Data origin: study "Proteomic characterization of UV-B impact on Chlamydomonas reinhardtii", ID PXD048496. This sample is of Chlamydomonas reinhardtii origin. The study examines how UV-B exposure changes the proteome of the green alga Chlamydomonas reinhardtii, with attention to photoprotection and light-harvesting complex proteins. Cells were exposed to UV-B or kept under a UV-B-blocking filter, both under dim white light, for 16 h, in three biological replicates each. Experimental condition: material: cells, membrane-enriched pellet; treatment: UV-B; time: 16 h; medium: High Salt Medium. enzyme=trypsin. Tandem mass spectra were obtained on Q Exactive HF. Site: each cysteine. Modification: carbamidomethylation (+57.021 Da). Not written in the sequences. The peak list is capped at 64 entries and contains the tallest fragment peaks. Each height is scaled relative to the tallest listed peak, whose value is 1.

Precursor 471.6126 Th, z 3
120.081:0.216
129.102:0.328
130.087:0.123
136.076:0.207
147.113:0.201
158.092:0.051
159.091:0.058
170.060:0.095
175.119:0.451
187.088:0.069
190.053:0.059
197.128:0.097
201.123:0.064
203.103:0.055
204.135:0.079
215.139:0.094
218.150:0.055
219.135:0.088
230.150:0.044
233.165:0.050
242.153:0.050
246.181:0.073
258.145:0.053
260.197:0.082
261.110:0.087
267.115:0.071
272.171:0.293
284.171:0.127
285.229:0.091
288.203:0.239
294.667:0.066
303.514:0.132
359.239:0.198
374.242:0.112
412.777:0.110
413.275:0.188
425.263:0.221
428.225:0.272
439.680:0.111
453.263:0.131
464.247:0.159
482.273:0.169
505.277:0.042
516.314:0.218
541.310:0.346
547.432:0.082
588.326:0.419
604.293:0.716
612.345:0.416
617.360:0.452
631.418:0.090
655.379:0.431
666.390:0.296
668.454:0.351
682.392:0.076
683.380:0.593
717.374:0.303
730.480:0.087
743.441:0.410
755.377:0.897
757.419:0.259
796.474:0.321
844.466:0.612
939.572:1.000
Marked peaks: 129.102 = y1-H2O, 130.087 = y1-NH3, 147.113 = y1, 246.181 = y2, 374.242 = y3, 428.225 = b4, 516.314 = y5, 541.310 = b5, 612.345 = b6, 617.360 = y6, 683.380 = b7, 796.474 = b8
Candidate: RAEALAALTAAQVK
How sure: 99%
Molecular formula: C61H109N19O19
Intensity explained: 25%
Backbone bonds with an ion: 9 of 13
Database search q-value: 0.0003
Source protein: Uncharacterized protein (CHLRE_16g684250v5, A0A2K3CUU7)
Protein positions: 943-956